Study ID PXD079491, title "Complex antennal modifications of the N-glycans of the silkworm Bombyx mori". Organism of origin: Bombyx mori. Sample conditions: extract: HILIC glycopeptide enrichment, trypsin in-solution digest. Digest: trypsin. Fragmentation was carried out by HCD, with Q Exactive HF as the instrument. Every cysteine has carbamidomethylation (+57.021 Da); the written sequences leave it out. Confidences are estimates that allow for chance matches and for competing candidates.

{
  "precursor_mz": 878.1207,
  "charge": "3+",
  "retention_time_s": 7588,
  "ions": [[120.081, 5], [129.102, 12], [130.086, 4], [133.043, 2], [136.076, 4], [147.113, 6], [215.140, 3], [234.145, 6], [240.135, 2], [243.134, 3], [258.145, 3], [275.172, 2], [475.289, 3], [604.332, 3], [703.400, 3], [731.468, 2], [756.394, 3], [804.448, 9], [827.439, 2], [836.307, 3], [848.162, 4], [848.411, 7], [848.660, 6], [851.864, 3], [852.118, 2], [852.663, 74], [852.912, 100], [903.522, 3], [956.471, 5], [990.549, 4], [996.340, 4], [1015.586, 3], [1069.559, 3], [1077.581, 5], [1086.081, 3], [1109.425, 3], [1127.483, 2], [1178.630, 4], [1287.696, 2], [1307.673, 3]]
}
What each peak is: y1-H2O+ 129.102, y7+ 804.448, y1+ 147.113, y10+ 1077.581, b10+ 956.471, y11+ 1178.630, y9+ 990.549, y1-NH3+ 130.086, y5+ 604.332, y4+ 475.289, b11+ 1069.559, y2-NH3+ 258.145, y8+ 903.522, b2+ 243.134, y6+ 703.400, b8+ 756.394, y12+ 1307.673, a2+ 215.140, y2+ 275.172
Call: IEATGGNLAEIGAQETSSVTVETVQK, secure, 99%
PTMs: none | Elemental formula: C110H186N30O44 | Error: +6.2 ppm | Share of listed intensity explained: 25% | Bonds covered: 15 of 25 | Order not fixed by the main ion series: I1-E2, A3-L8, A9-E10, G12-Q14, T23-V24